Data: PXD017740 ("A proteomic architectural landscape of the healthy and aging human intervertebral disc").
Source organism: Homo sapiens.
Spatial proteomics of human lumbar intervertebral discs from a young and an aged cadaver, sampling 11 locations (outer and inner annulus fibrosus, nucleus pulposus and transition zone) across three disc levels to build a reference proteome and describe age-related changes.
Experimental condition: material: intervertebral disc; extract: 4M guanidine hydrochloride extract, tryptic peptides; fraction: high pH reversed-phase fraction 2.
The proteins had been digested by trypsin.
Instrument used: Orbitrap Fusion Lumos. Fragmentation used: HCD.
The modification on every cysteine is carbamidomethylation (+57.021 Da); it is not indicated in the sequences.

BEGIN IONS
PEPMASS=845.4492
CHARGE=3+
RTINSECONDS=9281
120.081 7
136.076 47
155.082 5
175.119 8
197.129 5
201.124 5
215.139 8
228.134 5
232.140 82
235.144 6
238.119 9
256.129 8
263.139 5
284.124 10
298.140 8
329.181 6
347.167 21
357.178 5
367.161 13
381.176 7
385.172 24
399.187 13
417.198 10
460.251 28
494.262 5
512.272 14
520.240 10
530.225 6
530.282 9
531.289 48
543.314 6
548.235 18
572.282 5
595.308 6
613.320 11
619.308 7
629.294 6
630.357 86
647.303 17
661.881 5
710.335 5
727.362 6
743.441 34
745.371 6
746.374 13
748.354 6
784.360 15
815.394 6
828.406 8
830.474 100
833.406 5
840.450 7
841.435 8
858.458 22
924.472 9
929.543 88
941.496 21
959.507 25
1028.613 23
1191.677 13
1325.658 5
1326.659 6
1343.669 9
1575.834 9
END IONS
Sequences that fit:
1. N(+0.98)SITLTNLTPGTEYVVSIVALN(+0.98)GR (very high, 98%)
Mods: deamidation on N1 and deamidation on N22
Molecular formula: C111H184N28O39
Precursor mass error: -0.7 ppm
Bonds covered: 16 of 23
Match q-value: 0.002
Protein's organism: Homo sapiens
Peak assignments: Y immonium 136.076 | int(PG) 155.082 | y1 175.119 | int(IT-H2O) 197.129 | int(SI) 201.124 | int(IT) 215.139 | int(NL) 228.134 | y2 232.140 | int(YV-CO) 235.144 | int(TPG-H2O) 238.119 | int(TPG) 256.129 | int(YV) 263.139 | b3-H2O 298.140 | int(LTN) 329.181 | y3 347.167 | int(TPGT) 357.178 | int(PGTE) 385.172 | b4-H2O 399.187 | b4 417.198 | y4 460.251 | b5-H2O 512.272 | b5 530.282 | y5 531.289 | int(PGTEY) 548.235 | b6-H2O 613.320 | y6 630.357 | int(PGTEYV) 647.303 | b7-H2O 727.362 | y7 743.441 | b7 745.371 | y8 830.474 | b8-H2O 840.450 | b8-NH3 841.435 | b8 858.458 | y9 929.543 | b9-H2O 941.496 | b9 959.507 | y10 1028.613 | y11 1191.677 | b13-H2O 1325.658 | b13-H2O isotope 1326.659 | b13 1343.669 | y15 1575.834